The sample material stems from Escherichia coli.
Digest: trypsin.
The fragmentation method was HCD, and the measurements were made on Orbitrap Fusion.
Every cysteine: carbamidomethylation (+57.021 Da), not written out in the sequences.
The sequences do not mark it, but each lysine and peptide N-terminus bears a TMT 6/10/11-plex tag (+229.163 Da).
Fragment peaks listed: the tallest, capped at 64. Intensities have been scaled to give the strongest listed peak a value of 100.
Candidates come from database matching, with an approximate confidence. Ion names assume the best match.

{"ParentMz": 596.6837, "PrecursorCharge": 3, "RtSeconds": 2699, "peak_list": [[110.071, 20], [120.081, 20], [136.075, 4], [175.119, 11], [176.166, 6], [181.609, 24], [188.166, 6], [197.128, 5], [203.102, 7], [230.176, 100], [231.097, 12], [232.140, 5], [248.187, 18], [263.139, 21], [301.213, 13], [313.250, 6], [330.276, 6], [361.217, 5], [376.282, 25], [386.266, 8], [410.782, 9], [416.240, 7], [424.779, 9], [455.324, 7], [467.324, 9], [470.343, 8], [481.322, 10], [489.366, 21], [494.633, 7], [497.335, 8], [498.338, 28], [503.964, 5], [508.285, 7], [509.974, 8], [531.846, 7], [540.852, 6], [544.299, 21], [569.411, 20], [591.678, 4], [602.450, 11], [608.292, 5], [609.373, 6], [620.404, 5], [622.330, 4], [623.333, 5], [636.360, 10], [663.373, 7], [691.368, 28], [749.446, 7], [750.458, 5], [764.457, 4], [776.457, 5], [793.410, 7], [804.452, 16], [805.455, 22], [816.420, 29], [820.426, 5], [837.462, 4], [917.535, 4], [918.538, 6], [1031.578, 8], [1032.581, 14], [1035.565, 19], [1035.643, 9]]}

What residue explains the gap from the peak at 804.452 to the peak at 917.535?
The separation is 113.083, consistent with leucine or isoleucine (L/I) at residue mass 113.084.

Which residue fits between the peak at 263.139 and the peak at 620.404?
The difference is 357.265, which corresponds to lysine (K) with a TMT 6/10/11-plex tag, residue mass 357.258.

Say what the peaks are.
110.071	imm. H
120.081	imm. F
263.139	y2
416.240	b2
544.299	b3
620.404	y3
663.373	a4
691.368	b4
776.457	a5
804.452	b5
917.535	b6
1031.578	b7

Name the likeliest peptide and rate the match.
{"GEQFLINHKPF": 0.99}

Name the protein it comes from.
Beta-glucuronidase (uidA, P05804), residues 278 to 288.

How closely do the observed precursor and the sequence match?
Theory gives m/z 596.6785; the error is then +8.8 ppm.

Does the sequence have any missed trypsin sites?
Count: 0.